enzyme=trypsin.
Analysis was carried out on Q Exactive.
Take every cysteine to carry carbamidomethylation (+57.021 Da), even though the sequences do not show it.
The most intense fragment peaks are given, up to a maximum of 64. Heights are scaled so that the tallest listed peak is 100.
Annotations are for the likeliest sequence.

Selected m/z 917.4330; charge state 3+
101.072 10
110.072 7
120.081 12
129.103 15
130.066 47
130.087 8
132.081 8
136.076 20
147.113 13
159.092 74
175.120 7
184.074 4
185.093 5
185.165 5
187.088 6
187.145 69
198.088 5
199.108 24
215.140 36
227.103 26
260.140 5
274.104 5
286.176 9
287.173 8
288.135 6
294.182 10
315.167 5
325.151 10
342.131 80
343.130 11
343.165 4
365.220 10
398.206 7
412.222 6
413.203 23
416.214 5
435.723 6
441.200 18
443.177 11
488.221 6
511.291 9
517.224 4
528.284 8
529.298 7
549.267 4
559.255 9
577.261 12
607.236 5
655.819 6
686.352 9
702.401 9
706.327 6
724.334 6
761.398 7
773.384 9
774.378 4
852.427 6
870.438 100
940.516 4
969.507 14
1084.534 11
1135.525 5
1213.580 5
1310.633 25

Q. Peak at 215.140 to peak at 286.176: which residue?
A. The spacing comes out at 71.036. That corresponds to alanine (A), residue mass 71.037.

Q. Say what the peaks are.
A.
147.113,y1 +K
294.182,y2 +F
365.220,y3 +A
528.284,y4 +Y
315.167,y5 2+ +T
686.352,y6 +G
773.384,y7 +S
870.438,y8 +P
435.723,y8 2+
969.507,y9 +V
1084.534,y10 +D
1213.580,y11 +E
1310.633,y12 +P
655.819,y12 2+
215.140,b2 +TI
286.176,b3 +A
529.298,b6 +SGV
129.103,y1-H2O
130.087,y1-NH3
852.427,y8-H2O
412.222,b5-H2O
511.291,b6-H2O
1135.525,b12-H2O
187.145,a2
185.093,internal PS
199.108,internal TP
227.103,internal PE
260.140,internal TW-CO
274.104,internal TGD
288.135,internal TW
342.131,internal PED
343.165,internal PSGT
441.200,internal PEDV
443.177,internal TPED
577.261,internal PSGTYA
120.081,imm. F
136.076,imm. Y
159.092,imm. W

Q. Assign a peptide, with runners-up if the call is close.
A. TIASGVTGDSYTWTPEDVPSGTYAFK
Confidence: firm

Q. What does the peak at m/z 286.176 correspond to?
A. m/z 286.176 corresponds to b3, i.e. the first 3 residues (TIA), charge 1+.